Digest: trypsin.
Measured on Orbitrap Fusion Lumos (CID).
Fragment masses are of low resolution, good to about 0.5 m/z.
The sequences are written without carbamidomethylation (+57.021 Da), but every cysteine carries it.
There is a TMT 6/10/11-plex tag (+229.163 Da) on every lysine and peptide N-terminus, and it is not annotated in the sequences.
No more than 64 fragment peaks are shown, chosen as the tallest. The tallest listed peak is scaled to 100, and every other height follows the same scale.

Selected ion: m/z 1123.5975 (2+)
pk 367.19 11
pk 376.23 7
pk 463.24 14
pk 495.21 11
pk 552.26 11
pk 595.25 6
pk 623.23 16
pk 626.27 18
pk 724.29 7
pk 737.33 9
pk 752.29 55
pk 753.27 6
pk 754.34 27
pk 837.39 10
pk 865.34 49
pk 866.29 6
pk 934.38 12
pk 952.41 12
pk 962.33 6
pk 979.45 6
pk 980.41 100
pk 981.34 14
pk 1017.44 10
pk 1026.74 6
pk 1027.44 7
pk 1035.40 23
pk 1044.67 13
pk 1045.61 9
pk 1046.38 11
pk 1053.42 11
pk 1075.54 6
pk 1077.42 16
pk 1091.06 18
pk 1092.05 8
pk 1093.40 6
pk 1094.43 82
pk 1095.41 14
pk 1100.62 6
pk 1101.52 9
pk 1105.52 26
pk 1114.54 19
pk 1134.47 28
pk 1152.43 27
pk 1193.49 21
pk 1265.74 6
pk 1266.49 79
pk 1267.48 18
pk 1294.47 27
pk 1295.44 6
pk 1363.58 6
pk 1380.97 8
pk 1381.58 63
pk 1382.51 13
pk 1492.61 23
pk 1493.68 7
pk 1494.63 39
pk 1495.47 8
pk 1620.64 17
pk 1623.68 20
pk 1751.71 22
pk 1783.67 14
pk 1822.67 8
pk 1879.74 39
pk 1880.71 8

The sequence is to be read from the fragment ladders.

For the precursor at m/z 1123.5975 in charge state 2+, the neutral mass is 2245.180 Da.

y-ion series, C-terminus onward, starting at 19.018 (water plus a proton):
y1 376.23: +357.21 = K(+229.16)
y2 463.24: +87.01 = S
y3 626.27: +163.03 = Y
y4 754.34: +128.07 = Q
y6 980.41: +226.07 = a gap, perhaps E + P, or L/I + L/I
y7 1094.43: +114.02 = N
y8 1193.49: +99.06 = V
y9 1294.47: +100.98 = T
y10 1381.58: +87.11 = S
y11 1494.63: +113.05 = L/I
y12 1623.68: +129.05 = E
y? 1751.71: +128.03 = a gap, perhaps Q, or A + G
y? 1822.67: +70.96 = A
y? 1879.74: +57.07 = G
The gap from the last y ion to the whole peptide (MH+) is 366.45, which corresponds to H with the terminal +229.16

Here is the b series, read from the N-terminus and starting from a proton (1.007):
b1 367.19: +366.18 = H with the terminal +229.16
b? 495.21: +128.02 = a gap, perhaps Q, or A + G
b? 552.26: +57.05 = G
b? 623.23: +70.97 = A
b? 752.29: +129.06 = E
b? 865.34: +113.05 = L/I
b? 952.41: +87.07 = S
b? 1053.42: +101.01 = T
b? 1152.43: +99.01 = V
b? 1266.49: +114.06 = N
b? 1492.61: +226.12 = a gap, perhaps E + P, or L/I + L/I
b? 1620.64: +128.03 = Q
b? 1783.67: +163.03 = Y
Last b -> MH+ - H2O (whole peptide): 444.51 = a gap, perhaps K(+229.16) + S

Reading, N- to C-terminus: HGAGAELSTVN<gap 226.12>QYSK (unresolved stretches are given as masses). Leu and Ile weigh the same, so both are written L.

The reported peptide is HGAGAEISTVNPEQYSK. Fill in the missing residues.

Gap 226.12 -> PE (226.095)
Calculated mass 2245.174 Da; observed 2245.180 Da.

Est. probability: 99%
Assignments:
b1	367.19
y1	376.23
y2	463.24
b3	495.21
b4	552.26
a5	595.25
b5	623.23
y3	626.27
a6	724.29
y4-NH3	737.33
b6	752.29
b6 isotope	753.27
y4	754.34
a7	837.39
b7	865.34
b8-H2O	934.38
b8	952.41
y6-H2O	962.33
y6	980.41
y6 isotope	981.34
b9-H2O	1035.40
b9	1053.42
y7-NH3	1077.42
y7	1094.43
y7 isotope	1095.41
p-H2O++	1114.54
b10-H2O	1134.47
b10	1152.43
y8	1193.49
b11	1266.49
b11 isotope	1267.48
y9	1294.47
y9 isotope	1295.44
y10	1381.58
y10 isotope	1382.51
b13	1492.61
b13 isotope	1493.68
y11	1494.63
y11 isotope	1495.47
b14	1620.64
y12	1623.68
y14	1751.71
b15	1783.67
y15	1822.67
y16	1879.74
y16 isotope	1880.71